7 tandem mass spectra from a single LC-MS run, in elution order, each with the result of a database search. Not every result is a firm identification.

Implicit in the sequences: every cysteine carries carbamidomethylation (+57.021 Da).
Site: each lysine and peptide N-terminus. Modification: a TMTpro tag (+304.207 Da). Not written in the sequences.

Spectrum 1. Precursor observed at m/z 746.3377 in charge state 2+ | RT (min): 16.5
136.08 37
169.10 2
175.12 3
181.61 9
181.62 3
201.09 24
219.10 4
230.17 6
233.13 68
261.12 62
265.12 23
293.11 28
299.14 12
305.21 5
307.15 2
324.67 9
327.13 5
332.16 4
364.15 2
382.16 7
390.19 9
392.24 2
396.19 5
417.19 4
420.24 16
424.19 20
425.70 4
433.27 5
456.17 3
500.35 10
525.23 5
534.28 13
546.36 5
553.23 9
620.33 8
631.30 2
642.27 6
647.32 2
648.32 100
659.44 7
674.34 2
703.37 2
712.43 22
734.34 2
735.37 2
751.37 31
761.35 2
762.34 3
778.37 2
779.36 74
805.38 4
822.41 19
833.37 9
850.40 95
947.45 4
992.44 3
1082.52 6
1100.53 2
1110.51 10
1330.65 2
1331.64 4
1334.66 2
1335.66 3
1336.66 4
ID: DNNMAPYYEA 99%
Explained intensity: 83%
Bonds covered: 8 of 9
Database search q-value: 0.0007
Source protein: 26S proteasome non-ATPase regulatory subunit 6 (PSMD6, Q15008)
Neutral mass: 1490.661 Da
Peptide ends: one end was not made by the enzyme
Annotated peaks:
136.08 37 immonium Y
169.10 2 AP internal
175.12 3 ?
181.61 9 ?
181.62 3 ?
201.09 24 y2-18
219.10 4 y2
230.17 6 ?
233.13 68 PY-28 internal
261.12 62 PY internal
265.12 23 YE-28 internal
293.11 28 YE internal
299.14 12 YY-28 internal
305.21 5 tag ion
307.15 2 ?
324.67 9 ?
327.13 5 YY internal
332.16 4 APY internal
364.15 2 y3-18
382.16 7 y3
390.19 9 ?
392.24 2 a1
396.19 5 ?
417.19 4 ?
420.24 16 b1
424.19 20 PYY internal
425.70 4 ?
433.27 5 ?
456.17 3 YYE internal
500.35 10 ?
525.23 5 ?
534.28 13 b2
546.36 5 ?
553.23 9 PYYE internal
620.33 8 a3
631.30 2 b3-17
642.27 6 y5
647.32 2 ?
648.32 100 b3
659.44 7 ?
674.34 2 ?
703.37 2 ?
712.43 22 ?
734.34 2 ?
735.37 2 ?
751.37 31 a4
761.35 2 b4-18
762.34 3 b4-17
778.37 2 ?
779.36 74 b4
805.38 4 ?
822.41 19 a5
833.37 9 b5-17
850.40 95 b5
947.45 4 b6
992.44 3 ?
1082.52 6 a7
1100.53 2 ?
1110.51 10 b7
1330.65 2 ?
1331.64 4 ?
1334.66 2 ?
1335.66 3 ?
1336.66 4 ?

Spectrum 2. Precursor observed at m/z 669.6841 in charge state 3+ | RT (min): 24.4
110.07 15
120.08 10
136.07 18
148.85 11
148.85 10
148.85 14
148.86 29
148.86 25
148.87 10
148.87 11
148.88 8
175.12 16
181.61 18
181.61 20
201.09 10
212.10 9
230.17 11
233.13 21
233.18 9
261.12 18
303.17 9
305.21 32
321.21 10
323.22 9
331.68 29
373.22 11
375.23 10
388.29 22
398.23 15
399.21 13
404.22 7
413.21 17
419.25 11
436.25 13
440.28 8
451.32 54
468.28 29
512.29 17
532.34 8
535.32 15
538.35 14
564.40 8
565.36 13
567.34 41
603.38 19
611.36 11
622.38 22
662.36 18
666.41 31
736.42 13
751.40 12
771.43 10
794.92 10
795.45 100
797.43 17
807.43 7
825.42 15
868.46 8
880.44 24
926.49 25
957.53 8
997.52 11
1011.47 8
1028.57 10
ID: YVVEMAEGSNGNK via the M+1 peak 65% or YVVEMAEGSN[Deamidated]GNK 25%
A deamidated peptide is hard to tell from a heavier isotope of the unmodified one.
Source protein: Fibronectin type-III domain-containing protein 3A (FNDC3A, Q9Y2H6)
Neutral mass: 2006.030 Da (M+1 peak)
Annotated peaks under the best match:
110.07 15 ?
120.08 10 ?
136.07 18 immonium Y
148.85 11 ?
148.85 10 ?
148.85 14 ?
148.86 29 ?
148.86 25 ?
148.87 10 ?
148.87 11 ?
148.88 8 ?
175.12 16 ?
181.61 18 ?
181.61 20 ?
201.09 10 ?
212.10 9 ?
230.17 11 ?
233.13 21 ?
233.18 9 ?
261.12 18 ?
303.17 9 ?
305.21 32 tag ion
321.21 10 ?
323.22 9 ?
331.68 29 ?
373.22 11 ?
375.23 10 ?
388.29 22 ?
398.23 15 ?
399.21 13 ?
404.22 7 ?
413.21 17 ?
419.25 11 ?
436.25 13 ?
440.28 8 a1
451.32 54 y1
468.28 29 b1
512.29 17 ?
532.34 8 ?
535.32 15 ?
538.35 14 ?
564.40 8 ?
565.36 13 y2
567.34 41 b2
603.38 19 ?
611.36 11 ?
622.38 22 y3
662.36 18 ?
666.41 31 b3
736.42 13 y4
751.40 12 ?
771.43 10 ?
794.92 10 ?
795.45 100 b4
797.43 17 ?
807.43 7 ?
825.42 15 ?
868.46 8 ?
880.44 24 ?
926.49 25 b5
957.53 8 ?
997.52 11 ?
1011.47 8 ?
1028.57 10 ?

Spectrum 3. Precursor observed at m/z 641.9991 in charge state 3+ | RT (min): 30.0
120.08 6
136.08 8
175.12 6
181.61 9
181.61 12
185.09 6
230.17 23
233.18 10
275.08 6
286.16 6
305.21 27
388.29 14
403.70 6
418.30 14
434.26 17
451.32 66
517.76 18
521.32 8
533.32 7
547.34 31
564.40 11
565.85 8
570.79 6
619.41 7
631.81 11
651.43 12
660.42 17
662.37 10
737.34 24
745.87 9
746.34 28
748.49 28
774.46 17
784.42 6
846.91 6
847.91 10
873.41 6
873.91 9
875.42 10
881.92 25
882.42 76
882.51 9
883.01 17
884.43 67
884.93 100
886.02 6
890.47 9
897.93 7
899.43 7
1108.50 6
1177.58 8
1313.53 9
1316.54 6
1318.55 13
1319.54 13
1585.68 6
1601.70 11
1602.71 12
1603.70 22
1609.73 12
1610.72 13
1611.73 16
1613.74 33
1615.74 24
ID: EVEVEVESMDK + a sodium ion in place of a proton (+21.982 Da) (site open) 40% or something else 60%
Neutral mass: 1922.975 Da
Annotated peaks:
120.08 6 ?
136.08 8 ?
175.12 6 ?
181.61 9 ?
181.61 12 ?
185.09 6 ?
230.17 23 ?
233.18 10 ?
275.08 6 ?
286.16 6 ?
305.21 27 tag ion
388.29 14 ?
403.70 6 ?
418.30 14 ?
434.26 17 b1
451.32 66 y1
517.76 18 y6(2+)
521.32 8 ?
533.32 7 b2
547.34 31 ?
564.40 11 ?
565.85 8 ?
570.79 6 ?
619.41 7 ?
631.81 11 y8(2+)
651.43 12 ?
660.42 17 ?
662.37 10 b3
737.34 24 ?
745.87 9 y10(2+)
746.34 28 ?
748.49 28 ?
774.46 17 ?
784.42 6 y4
846.91 6 ?
847.91 10 ?
873.41 6 ?
873.91 9 ?
875.42 10 ?
881.92 25 ?
882.42 76 ?
882.51 9 ?
883.01 17 ?
884.43 67 ?
884.93 100 ?
886.02 6 ?
890.47 9 b5
897.93 7 ?
899.43 7 ?
1108.50 6 ?
1177.58 8 ?
1313.53 9 ?
1316.54 6 ?
1318.55 13 ?
1319.54 13 ?
1585.68 6 ?
1601.70 11 ?
1602.71 12 ?
1603.70 22 ?
1609.73 12 ?
1610.72 13 ?
1611.73 16 ?
1613.74 33 ?
1615.74 24 ?

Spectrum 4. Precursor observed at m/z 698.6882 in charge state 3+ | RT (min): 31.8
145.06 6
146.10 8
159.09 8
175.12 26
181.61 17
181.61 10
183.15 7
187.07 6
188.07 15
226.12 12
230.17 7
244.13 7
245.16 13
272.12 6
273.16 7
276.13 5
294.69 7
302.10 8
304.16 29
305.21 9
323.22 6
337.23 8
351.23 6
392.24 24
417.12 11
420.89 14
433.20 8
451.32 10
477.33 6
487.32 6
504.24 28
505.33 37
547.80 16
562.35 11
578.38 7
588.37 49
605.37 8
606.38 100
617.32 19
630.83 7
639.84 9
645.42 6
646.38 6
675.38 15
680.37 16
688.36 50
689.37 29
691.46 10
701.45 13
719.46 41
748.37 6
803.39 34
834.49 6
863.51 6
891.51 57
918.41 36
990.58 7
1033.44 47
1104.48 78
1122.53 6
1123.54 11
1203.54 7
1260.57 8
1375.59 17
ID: SLTIN[Deamidated]GVADDDALAEER 99%
Explained intensity: 71%
Bonds covered: 16 of 16
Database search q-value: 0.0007
Source protein: DnaJ homolog subfamily B member 6 (DNAJB6, O75190)
Neutral mass: 2093.043 Da
Annotated peaks:
145.06 6 ?
146.10 8 ?
159.09 8 ?
175.12 26 y1
181.61 17 ?
181.61 10 ?
183.15 7 ?
187.07 6 AD internal
188.07 15 ?
226.12 12 ?
230.17 7 ?
244.13 7 ?
245.16 13 ?
272.12 6 N[Deamidated]GV internal
273.16 7 ?
276.13 5 ?
294.69 7 ?
302.10 8 ADD internal
304.16 29 y2
305.21 9 tag ion
323.22 6 ?
337.23 8 ?
351.23 6 ?
392.24 24 b1
417.12 11 ADDD internal
420.89 14 ?
433.20 8 y3
451.32 10 ?
477.33 6 a2
487.32 6 b2-18
504.24 28 y4
505.33 37 b2
547.80 16 ?
562.35 11 ?
578.38 7 a3
588.37 49 b3-18
605.37 8 ?
606.38 100 b3
617.32 19 y5
630.83 7 ?
639.84 9 ?
645.42 6 ?
646.38 6 ?
675.38 15 ?
680.37 16 ?
688.36 50 y6
689.37 29 ?
691.46 10 a4
701.45 13 b4-18
719.46 41 b4
748.37 6 ?
803.39 34 y7
834.49 6 b5
863.51 6 a6
891.51 57 b6
918.41 36 y8
990.58 7 b7
1033.44 47 y9
1104.48 78 y10
1122.53 6 ?
1123.54 11 ?
1203.54 7 y11
1260.57 8 y12
1375.59 17 y13

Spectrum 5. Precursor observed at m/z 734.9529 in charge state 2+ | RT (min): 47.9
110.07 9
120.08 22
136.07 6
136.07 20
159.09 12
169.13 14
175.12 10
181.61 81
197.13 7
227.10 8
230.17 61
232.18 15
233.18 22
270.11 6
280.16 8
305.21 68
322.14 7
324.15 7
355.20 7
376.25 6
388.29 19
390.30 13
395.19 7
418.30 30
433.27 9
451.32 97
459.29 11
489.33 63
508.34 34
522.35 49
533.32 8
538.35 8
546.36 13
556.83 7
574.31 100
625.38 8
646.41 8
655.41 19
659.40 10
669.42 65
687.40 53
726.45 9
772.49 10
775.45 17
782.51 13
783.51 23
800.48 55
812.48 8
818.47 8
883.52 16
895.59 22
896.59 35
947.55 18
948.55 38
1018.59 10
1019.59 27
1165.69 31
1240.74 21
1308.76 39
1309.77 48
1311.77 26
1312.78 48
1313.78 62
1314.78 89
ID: PGDLIFAK 99%
Explained intensity: 35%
Bonds covered: 6 of 7
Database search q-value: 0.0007
Source protein: PC4 and SFRS1-interacting protein (PSIP1, O75475)
Neutral mass: 1467.891 Da
Annotated peaks:
110.07 9 ?
120.08 22 immonium F
136.07 6 ?
136.07 20 ?
159.09 12 ?
169.13 14 ?
175.12 10 ?
181.61 81 ?
197.13 7 ?
227.10 8 ?
230.17 61 ?
232.18 15 ?
233.18 22 ?
270.11 6 ?
280.16 8 ?
305.21 68 tag ion
322.14 7 ?
324.15 7 ?
355.20 7 ?
376.25 6 ?
388.29 19 ?
390.30 13 ?
395.19 7 ?
418.30 30 ?
433.27 9 ?
451.32 97 y1
459.29 11 b2
489.33 63 ?
508.34 34 ?
522.35 49 y2
533.32 8 ?
538.35 8 ?
546.36 13 ?
556.83 7 ?
574.31 100 b3
625.38 8 ?
646.41 8 ?
655.41 19 ?
659.40 10 a4
669.42 65 y3
687.40 53 b4
726.45 9 ?
772.49 10 a5
775.45 17 ?
782.51 13 y4
783.51 23 ?
800.48 55 b5
812.48 8 ?
818.47 8 ?
883.52 16 ?
895.59 22 y5
896.59 35 ?
947.55 18 b6
948.55 38 ?
1018.59 10 b7
1019.59 27 ?
1165.69 31 ?
1240.74 21 ?
1308.76 39 ?
1309.77 48 ?
1311.77 26 ?
1312.78 48 ?
1313.78 62 ?
1314.78 89 ?

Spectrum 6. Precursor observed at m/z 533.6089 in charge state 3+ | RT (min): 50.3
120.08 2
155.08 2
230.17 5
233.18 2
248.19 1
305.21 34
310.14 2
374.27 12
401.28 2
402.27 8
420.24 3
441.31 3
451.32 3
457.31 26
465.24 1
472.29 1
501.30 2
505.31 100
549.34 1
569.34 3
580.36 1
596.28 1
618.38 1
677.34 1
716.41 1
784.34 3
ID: CMMGVFPPISR 90%
Explained intensity: 21%
Bonds covered: 6 of 10
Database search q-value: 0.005
Source protein: Nuclear pore complex protein Nup155 (NUP155, O75694)
Neutral mass: 1597.805 Da
Peptide ends: one end was not made by the enzyme
Annotated peaks:
120.08 2 immonium F
155.08 2 ?
230.17 5 ?
233.18 2 ?
248.19 1 ?
305.21 34 tag ion
310.14 2 ?
374.27 12 ?
401.28 2 ?
402.27 8 ?
420.24 3 ?
441.31 3 ?
451.32 3 ?
457.31 26 ?
465.24 1 b1
472.29 1 y4
501.30 2 ?
505.31 100 ?
549.34 1 ?
569.34 3 y5
580.36 1 ?
596.28 1 b2
618.38 1 ?
677.34 1 ?
716.41 1 y6
784.34 3 b4

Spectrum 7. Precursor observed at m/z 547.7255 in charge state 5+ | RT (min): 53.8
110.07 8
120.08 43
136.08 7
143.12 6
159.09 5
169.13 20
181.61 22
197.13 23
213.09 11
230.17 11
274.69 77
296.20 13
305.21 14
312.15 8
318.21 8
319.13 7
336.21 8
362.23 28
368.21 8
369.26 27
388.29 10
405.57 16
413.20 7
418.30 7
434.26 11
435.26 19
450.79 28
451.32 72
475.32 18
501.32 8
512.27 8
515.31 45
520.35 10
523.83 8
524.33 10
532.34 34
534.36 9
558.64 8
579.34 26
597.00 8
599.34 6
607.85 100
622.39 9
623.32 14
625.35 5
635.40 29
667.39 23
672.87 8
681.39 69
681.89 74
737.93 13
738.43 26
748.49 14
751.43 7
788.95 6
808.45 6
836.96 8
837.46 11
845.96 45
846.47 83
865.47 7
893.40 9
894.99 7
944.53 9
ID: KYEQGFITDPVVLSPK via the M+1 peak 99%
Explained intensity: 70%
Bonds covered: 12 of 15
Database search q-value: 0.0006
Source protein: Inosine-5'-monophosphate dehydrogenase 2 (IMPDH2, P12268)
Neutral mass: 2733.591 Da (M+1 peak)
Annotated peaks:
110.07 8 ?
120.08 43 immonium F
136.08 7 immonium Y
143.12 6 ?
159.09 5 ?
169.13 20 PV-28 internal
181.61 22 ?
197.13 23 PV internal
213.09 11 DP internal
230.17 11 ?
274.69 77 y2(2+)
296.20 13 PVV internal
305.21 14 tag ion
312.15 8 DPV internal
318.21 8 y3(2+)
319.13 7 ?
336.21 8 ?
362.23 28 ?
368.21 8 ?
369.26 27 b1(2+)
388.29 10 ?
405.57 16 ?
413.20 7 TDPV internal
418.30 7 ?
434.26 11 ?
435.26 19 ?
450.79 28 b2(2+)
451.32 72 y1
475.32 18 ?
501.32 8 ?
512.27 8 ?
515.31 45 b3(2+)
520.35 10 ?
523.83 8 ?
524.33 10 ?
532.34 34 ?
534.36 9 ?
558.64 8 ?
579.34 26 b4(2+)
597.00 8 ?
599.34 6 b5-17(2+)
607.85 100 b5(2+)
622.39 9 ?
623.32 14 ?
625.35 5 ?
635.40 29 y3
667.39 23 ?
672.87 8 b6-17(2+)
681.39 69 b6(2+)
681.89 74 b6(2+) M+1
737.93 13 b7(2+)
738.43 26 b7(2+) M+1
748.49 14 y4
751.43 7 ?
788.95 6 ?
808.45 6 ?
836.96 8 b9-18(2+)
837.46 11 b9-17(2+)
845.96 45 b9(2+)
846.47 83 b9(2+) M+1
865.47 7 ?
893.40 9 ?
894.99 7 ?
944.53 9 ?

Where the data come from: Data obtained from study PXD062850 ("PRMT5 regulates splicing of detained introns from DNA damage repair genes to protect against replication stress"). Derived from Homo sapiens. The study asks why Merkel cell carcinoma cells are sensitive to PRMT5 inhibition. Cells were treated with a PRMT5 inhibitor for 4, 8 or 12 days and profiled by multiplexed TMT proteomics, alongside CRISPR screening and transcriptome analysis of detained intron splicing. The sample: material: Merkel cell carcinoma cells. Protease for the digest: trypsin. Acquired on Orbitrap Eclipse with HCD.